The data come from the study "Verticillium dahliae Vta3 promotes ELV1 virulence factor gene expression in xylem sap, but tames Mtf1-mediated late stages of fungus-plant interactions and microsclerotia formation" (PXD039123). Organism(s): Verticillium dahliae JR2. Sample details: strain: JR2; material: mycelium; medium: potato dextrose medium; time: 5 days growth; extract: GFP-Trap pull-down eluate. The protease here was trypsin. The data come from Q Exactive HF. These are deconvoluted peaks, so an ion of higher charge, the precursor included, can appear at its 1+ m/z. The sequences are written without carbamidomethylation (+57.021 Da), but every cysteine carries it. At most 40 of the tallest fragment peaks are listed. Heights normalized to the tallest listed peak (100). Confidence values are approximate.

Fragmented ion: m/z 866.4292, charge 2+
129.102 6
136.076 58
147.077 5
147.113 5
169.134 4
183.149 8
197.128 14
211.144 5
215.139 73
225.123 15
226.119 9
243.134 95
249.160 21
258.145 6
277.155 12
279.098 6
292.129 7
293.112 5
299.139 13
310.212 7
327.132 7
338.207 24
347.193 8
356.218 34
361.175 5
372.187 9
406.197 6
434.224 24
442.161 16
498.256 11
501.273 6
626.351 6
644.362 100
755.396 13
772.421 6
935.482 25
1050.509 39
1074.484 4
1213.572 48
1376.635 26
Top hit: ELLYYDYQPLSAEK - near certain
PTMs: none; Chemical formula: C81H118N16O26; Matched intensity: 92%; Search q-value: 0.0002; Observed mass: 1730.844 Da; Stretches of unproven order: E1-L2, P9-L10, A12-E13
Identified fragments:
y6+	644.362
b2+	243.134
a2+	215.139
immonium Y	136.076
y10+	1213.572
y9+	1050.509
b3+	356.218
y11+	1376.635
y8+	935.482
y4+	434.224
b3-H2O+	338.207
int LY-CO	249.160
int YYD	442.161
b2-H2O+	225.123
y7-NH3+	755.396
int YY-CO	299.139
int LY	277.155
int PLSAE	498.256
int QP	226.119
y3+	347.193
int PL-CO	183.149
int YQ	292.129
int YY	327.132
b4-H2O+	501.273
y6-H2O+	626.351
y7+	772.421
int YD	279.098
y2-H2O+	258.145
y1-H2O+	129.102
y1+	147.113
int PL	211.144